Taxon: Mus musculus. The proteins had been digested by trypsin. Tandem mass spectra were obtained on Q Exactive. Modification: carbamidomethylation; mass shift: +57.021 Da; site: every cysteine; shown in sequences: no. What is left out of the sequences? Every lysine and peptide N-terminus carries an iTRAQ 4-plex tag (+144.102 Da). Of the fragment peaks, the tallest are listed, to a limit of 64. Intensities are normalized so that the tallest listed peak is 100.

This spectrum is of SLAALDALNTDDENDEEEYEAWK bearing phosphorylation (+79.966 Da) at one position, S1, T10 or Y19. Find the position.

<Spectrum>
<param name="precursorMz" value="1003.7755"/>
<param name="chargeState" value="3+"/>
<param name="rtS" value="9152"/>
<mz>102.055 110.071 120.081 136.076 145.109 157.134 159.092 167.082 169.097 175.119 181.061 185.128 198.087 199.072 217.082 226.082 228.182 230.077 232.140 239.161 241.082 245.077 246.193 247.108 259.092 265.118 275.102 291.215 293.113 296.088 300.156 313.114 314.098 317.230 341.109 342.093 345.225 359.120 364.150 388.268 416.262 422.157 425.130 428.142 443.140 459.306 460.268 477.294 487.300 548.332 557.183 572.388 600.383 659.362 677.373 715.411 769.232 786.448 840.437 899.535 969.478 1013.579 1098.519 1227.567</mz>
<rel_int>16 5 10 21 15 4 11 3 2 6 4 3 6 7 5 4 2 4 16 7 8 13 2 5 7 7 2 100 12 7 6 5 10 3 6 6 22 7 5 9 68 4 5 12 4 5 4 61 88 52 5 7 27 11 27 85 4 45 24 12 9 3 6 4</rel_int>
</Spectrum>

b3 at 416.262, b4 at 487.300 and b6 at 715.411: consistent with T10, not with S1. y5 at 840.437, y6 at 969.478 and y7 at 1098.519: consistent with T10, not with Y19. site: T10 | peptide: SLAALDALNT(ph)DDENDEEEYEAWK.

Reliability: 99%
Peak assignments: 291.22 = y1, 487.30 = b4, 715.41 = b6, 416.26 = b3, 477.29 = y2, 548.33 = y3, 786.45 = b7, 600.38 = b5, 677.37 = y4, 840.44 = y5, 345.23 = b2, 136.08 = immonium Y, 232.14 = b1, 102.06 = immonium E, 145.11 = tag ion, 245.08 = int. DE, 293.11 = int. EY, 899.54 = b8, 159.09 = immonium W, 659.36 = y4-H2O, 388.27 = a3, 969.48 = y6, 241.08 = int. EE-H2O, 572.39 = a5, 265.12 = int. EY-CO, 359.12 = int. DEN, 259.09 = int. EE, 300.16 = int. ALD, 341.11 = int. DEN-H2O, 1098.52 = y7, 459.31 = a4, 364.15 = int. YEA, 217.08 = int. DE-CO, 460.27 = y2-NH3, 230.08 = int. ND, 157.13 = int. LA-CO, 422.16 = int. EEY, 1227.57 = y8, 317.23 = a2, 1013.58 = b9, 185.13 = int. LA, 275.10 = int. EY-H2O